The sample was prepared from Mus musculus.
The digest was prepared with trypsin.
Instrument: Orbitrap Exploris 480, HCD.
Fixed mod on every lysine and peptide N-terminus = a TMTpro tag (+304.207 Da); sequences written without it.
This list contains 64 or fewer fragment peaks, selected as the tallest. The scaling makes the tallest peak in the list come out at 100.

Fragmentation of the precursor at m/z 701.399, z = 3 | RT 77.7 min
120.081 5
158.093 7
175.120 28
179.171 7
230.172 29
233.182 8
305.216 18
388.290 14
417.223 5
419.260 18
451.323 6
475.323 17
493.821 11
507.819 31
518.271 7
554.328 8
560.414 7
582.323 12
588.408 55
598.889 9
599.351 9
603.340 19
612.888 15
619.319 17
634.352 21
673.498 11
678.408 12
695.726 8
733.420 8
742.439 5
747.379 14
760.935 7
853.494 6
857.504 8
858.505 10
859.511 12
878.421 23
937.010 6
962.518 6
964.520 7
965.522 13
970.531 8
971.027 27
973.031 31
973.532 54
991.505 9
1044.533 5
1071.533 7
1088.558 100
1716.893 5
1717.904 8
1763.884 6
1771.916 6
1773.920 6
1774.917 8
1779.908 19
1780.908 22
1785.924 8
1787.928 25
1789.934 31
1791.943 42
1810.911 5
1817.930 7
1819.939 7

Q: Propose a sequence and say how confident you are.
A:
  NYKPIMQTTGNAR (confidence 99%)

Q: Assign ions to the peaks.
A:
1088.558,y10
507.819,b3²⁺
175.120,y1
878.421,y8
419.260,b1
305.216,whole tag
619.319,y6
612.888,b5²⁺
747.379,y7
678.408,b6²⁺
582.323,b2
991.505,y9
695.726,parent-NH3³⁺
554.328,a2
158.093,y1-NH3
1071.533,y10-NH3
518.271,y5
760.935,y11²⁺
742.439,b7²⁺
417.223,y4

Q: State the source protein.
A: Neutral cholesterol ester hydrolase 1 (Nceh1, Q8BLF1), residues 299 to 311.

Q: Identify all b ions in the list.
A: b1, b2, b3, b5, b6 and b7.

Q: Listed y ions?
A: y1, y4, y5, y6, y7, y8, y9, y10 and y11.

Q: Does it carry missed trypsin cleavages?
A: Zero missed sites.